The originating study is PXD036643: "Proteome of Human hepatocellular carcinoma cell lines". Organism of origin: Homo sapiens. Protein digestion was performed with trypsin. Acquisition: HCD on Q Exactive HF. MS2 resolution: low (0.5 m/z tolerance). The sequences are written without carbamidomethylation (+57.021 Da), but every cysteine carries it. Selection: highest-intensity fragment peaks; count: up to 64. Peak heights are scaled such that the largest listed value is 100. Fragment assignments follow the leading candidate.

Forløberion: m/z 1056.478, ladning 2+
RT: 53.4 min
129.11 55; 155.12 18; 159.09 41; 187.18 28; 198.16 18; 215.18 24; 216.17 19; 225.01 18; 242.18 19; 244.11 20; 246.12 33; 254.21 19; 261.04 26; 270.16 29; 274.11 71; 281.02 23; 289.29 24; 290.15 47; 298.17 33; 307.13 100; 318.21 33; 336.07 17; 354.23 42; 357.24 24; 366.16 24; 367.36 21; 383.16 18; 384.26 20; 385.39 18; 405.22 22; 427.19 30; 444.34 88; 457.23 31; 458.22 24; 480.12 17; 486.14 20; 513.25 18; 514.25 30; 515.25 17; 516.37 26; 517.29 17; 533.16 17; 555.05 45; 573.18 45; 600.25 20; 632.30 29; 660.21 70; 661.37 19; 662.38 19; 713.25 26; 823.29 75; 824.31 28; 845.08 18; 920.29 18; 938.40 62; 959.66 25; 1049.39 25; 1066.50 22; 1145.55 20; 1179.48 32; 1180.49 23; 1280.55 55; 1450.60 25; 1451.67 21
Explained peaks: 129.11 -> y1-H2O | 159.09 -> imm W | 198.16 -> b2-H2O | 216.17 -> b2 | 307.13 -> y2 | 384.26 -> b3-H2O | 427.19 -> y3-NH3 | 444.34 -> y3 | 533.16 -> b4 | 573.18 -> y4 | 660.21 -> y5 | 661.37 -> y5 isotope | 662.38 -> b5 | 823.29 -> y6 | 824.31 -> y6 isotope | 920.29 -> y7-H2O | 938.40 -> y7 | 1049.39 -> y8-NH3 | 1066.50 -> y8 | 1179.48 -> y9 | 1180.49 -> y9 isotope | 1280.55 -> y10 | 1450.60 -> y12 | 1451.67 -> y12 isotope
Interpretation: KSWMEGLTLQDYSEHCK (firm, 99%)
Mods: only the fixed ones | Molecular formula: C91H138N24O30S2 | Calculated monoisotopic mass: 2110.9452 Da | Backbone bonds with an ion: 12 of 16 | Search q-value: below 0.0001 | Order taken from the database: K1-S2, W3-M4, G6-L7, C16-K17